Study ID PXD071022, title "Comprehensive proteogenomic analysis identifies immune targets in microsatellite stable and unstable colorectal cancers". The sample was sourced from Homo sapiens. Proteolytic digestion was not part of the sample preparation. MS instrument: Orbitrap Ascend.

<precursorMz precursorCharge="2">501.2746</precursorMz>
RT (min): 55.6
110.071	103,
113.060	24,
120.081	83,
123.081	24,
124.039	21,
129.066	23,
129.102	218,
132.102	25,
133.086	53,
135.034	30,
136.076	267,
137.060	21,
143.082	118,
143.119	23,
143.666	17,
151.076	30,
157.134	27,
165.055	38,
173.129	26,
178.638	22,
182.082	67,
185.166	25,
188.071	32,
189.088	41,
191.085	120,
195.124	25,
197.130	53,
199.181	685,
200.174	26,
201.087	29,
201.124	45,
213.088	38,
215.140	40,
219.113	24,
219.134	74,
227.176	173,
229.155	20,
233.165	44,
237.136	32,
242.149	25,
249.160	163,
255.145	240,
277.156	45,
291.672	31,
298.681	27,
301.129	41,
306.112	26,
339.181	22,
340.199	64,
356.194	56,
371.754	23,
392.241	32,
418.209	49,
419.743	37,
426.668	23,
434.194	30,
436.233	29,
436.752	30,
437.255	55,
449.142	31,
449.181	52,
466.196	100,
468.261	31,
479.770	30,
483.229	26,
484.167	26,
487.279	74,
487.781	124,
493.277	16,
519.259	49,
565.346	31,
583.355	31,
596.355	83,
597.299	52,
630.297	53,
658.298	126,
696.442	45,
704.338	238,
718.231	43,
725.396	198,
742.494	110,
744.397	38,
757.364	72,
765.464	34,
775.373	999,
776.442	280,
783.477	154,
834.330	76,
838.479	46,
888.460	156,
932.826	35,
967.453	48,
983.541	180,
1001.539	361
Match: LLAGQTYHV
Match confidence: almost certain, 99%
Chemical formula: C46H72N12O13
Monoisotopic mass: 1000.5342 Da
Precursor error: +0.5 ppm
Intensity explained: 44%
Cleavages seen: 6 of 8
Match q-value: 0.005
Protein: Collagen alpha-3(VI) chain (COL6A3, P12111)
Position in protein: 3048-3056
Organism: Homo sapiens
Precursor neutral mass: 1000.535 Da
Order taken from the database: G4-Q5, H8-V9
Annotation: 775.373 y7, 199.181 a2, 1001.539 precursor, 136.076 imm Y, 255.145 y2, 704.338 y6, 227.176 b2, 888.460 y8, 110.071 imm H, 757.364 y7-H2O, 418.209 y3, 519.259 y4, 237.136 y2-H2O, 242.149 int. LAG